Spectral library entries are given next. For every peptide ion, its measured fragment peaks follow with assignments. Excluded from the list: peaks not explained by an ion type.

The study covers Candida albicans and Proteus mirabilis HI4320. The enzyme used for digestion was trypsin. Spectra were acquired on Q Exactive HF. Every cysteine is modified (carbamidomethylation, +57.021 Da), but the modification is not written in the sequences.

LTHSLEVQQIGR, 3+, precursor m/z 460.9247
158.093 312 y1-NH3
175.119 999 y1
197.128 199 b2-H2O
232.141 515 y2
345.226 583 y3
352.198 188 b3
421.219 274 b4-H2O
439.232 234 b4
455.273 228 y4-H2O
456.258 337 y4-NH3
473.283 657 y4
584.314 322 y5-NH3
601.339 279 y5
681.353 290 b6
ID confidence: secure